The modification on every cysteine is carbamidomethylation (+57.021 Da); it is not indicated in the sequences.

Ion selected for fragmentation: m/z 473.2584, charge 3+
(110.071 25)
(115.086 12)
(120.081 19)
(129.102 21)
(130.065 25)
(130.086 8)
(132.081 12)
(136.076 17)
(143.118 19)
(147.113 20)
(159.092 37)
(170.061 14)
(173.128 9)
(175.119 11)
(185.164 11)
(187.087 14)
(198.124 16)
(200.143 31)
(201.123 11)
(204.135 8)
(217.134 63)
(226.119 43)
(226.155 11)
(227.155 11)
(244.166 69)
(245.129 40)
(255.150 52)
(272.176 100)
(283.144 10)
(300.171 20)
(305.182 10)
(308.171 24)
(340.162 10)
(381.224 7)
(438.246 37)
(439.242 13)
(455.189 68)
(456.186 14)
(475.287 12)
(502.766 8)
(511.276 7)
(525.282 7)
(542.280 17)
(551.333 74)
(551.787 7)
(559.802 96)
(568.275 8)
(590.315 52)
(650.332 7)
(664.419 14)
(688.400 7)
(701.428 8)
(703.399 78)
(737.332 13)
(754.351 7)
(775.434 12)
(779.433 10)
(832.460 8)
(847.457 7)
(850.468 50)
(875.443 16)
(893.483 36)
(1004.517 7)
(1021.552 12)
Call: WLPQNDLLGHPK (confidence 60%) / WIPQNDLLGHPK (confidence 25%) / WLPQNDILGHPK (confidence 15%)
Measured neutral mass: 1416.753 Da
Assigned peaks for the first candidate: immonium H 110.071, y1-H2O 129.102, y1-NH3 130.086, y1 147.113, immonium W 159.092, internal-PQ-CO 198.124, internal-PQ 226.119, y2-H2O 226.155, y2 244.166, a2 272.176, b2 300.171, internal-LGH 308.171, internal-PQN 340.162, y3 381.224, y4 438.246, internal-PQND 455.189, y9-NH3^2+ 502.766, y9^2+ 511.276, b4 525.282, y5 551.333, y10^2+ 559.802, internal-PQNDL 568.275, y6 664.419, b6-NH3 737.332, b6 754.351, y7 779.433, y8 893.483, y9-NH3 1004.517, y9 1021.552

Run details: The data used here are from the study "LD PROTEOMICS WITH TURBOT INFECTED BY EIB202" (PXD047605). The sample was obtained from Scophthalmus maximus. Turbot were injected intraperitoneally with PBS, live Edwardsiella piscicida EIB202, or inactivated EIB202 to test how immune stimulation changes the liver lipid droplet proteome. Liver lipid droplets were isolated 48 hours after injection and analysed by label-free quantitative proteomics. Sample conditions: material: liver lipid droplets; time: 48 hours post-injection; treatment: PBS injection (control). Enzymatic digestion was performed using trypsin. MS2 spectra: HCD, acquired on Q Exactive HF.